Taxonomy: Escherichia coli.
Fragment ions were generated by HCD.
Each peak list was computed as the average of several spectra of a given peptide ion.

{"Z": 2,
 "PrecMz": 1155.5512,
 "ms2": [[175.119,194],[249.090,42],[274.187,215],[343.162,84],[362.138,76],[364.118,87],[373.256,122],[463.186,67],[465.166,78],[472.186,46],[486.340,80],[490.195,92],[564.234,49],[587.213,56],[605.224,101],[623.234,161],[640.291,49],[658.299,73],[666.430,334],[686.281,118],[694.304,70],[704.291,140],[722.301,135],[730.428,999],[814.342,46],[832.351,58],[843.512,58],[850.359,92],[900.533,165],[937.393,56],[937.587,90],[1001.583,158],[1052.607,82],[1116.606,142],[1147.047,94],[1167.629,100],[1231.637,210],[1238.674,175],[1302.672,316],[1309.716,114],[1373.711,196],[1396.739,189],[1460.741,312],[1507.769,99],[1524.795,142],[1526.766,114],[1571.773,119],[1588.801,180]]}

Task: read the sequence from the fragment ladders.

The neutral mass of the precursor (m/z 1155.5512, 2+) is 2309.088 Da.

Beginning at water plus a proton (19.018), read the y ions from the C-terminus:
y1 175.119: +156.101 = R
y2 274.187: +99.068 = V
y3 373.256: +99.069 = V
y4 486.340: +113.084 = L/I
y6 730.428: +244.088 = tentatively D + E, or M(+15.99) + P, order unknown
y7 843.512: +113.084 = L/I
y8 900.533: +57.021 = G
y9 1001.583: +101.050 = T
y10 1116.606: +115.023 = D
y11 1231.637: +115.031 = D
y12 1302.672: +71.035 = A
y13 1373.711: +71.039 = A
y14 1460.741: +87.030 = S
y15 1588.801: +128.060 = Q
Subtract the last y ion from the whole peptide (MH+): 721.29 = a gap, not read here

b series | from N-terminus | start H+ (1.007):
b(n) 623.234: +622.227 = a gap, not read here
b(n) 722.301: +99.067 = V
b(n) 850.359: +128.058 = Q
b(n) 937.393: +87.034 = S

Putting the steps together: [622.227 Da]VQSAADDTGL[244.088 Da]LVVR. This is not a full sequence. Leu and Ile weigh the same, so both are written L.

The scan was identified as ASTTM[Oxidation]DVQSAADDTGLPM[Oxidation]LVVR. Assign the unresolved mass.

622.227 Da is ASTTM[Oxidation]D, whose residues add up to 622.227.
244.088 Da is PM[Oxidation], whose residues add up to 244.088.
Its calculated mass is 2309.088 Da, and the precursor gives 2309.088.

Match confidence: confident
What each peak is:
y_1 175.119
TM[Oxidation] internal 249.090
y_2 274.187
b_4-H2O 343.162
M[Oxidation]DV internal 362.138
TM[Oxidation]D internal 364.118
y_3 373.256
TM[Oxidation]DV internal 463.186
TTM[Oxidation]D internal 465.166
y_4 486.340
b_5-H2O 490.195
b_6-H2O 605.224
b_6 623.234
b_7-CH4SO 658.299
y_6-CH4SO 666.430
a_7 694.304
b_7-H2O 704.291
b_7 722.301
y_6 730.428
b_8-H2O 832.351
y_7 843.512
b_8 850.359
y_8 900.533
b_9 937.393
y_9-CH4SO 937.587
y_9 1001.583
y_10-CH4SO 1052.607
y_10 1116.606
p-NH3++ 1147.047
y_11-CH4SO 1167.629
y_11 1231.637
y_12-CH4SO 1238.674
y_12 1302.672
y_13-CH4SO 1309.716
y_13 1373.711
y_14-CH4SO 1396.739
y_14 1460.741
y_15-CH4SO 1524.795
y_15-NH3 1571.773
y_15 1588.801